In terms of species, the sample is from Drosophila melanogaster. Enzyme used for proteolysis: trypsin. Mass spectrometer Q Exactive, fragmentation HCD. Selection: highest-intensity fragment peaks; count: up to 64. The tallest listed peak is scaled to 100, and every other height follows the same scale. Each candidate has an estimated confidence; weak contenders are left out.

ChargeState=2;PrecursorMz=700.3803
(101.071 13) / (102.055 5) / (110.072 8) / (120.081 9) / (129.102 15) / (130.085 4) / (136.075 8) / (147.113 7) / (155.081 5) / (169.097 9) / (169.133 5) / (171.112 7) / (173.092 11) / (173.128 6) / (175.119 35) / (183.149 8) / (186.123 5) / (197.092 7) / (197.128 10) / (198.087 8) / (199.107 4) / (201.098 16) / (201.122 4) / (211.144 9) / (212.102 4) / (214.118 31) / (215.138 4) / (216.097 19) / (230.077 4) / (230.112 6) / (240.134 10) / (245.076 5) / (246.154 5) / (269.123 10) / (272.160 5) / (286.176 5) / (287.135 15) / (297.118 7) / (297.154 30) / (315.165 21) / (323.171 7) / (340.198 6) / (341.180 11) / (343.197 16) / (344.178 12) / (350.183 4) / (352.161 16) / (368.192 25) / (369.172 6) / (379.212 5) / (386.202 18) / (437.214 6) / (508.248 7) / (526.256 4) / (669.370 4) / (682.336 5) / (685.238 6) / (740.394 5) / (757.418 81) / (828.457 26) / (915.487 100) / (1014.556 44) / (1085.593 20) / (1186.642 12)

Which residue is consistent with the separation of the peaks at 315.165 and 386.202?
The difference is 71.037, which corresponds to alanine (A), residue mass 71.037.

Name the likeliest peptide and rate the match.
VNTAVSAPAATIER - 99%

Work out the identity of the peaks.
ion	m/z
immonium E	102.06
internal-TA-H2O	155.08
internal-AP	169.10
internal-AV	171.11
internal-TA	173.09
y1+	175.12
a2+	186.12
b2-NH3+	197.09
internal-TI-H2O	197.13
internal-NT-H2O	198.09
b2+	214.12
internal-TI	215.14
internal-NT	216.10
internal-APA	240.13
internal-TAV	272.16
internal-ATI	286.18
y2-NH3+	287.14
b3-H2O+	297.15
b3+	315.17
internal-PAAT	341.18
internal-TIE	344.18
b4-H2O+	368.19
b4-NH3+	369.17
y7++	379.21
b4+	386.20
b8+	740.39
y7+	757.42
y8+	828.46
y9+	915.49
y10+	1014.56
y11+	1085.59
y12+	1186.64

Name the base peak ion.
m/z 915.487: y9+, the last 9 residues (SAPAATIER), charge 1+.

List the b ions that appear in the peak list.
b2, b3, b4 and b8.

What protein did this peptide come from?
Lethal (3) persistent salivary gland 2 (l(3)psg2, Q9VRM6), residues 672 to 685; number of other genes with the same peptide: 1.

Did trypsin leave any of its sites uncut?
No missed sites.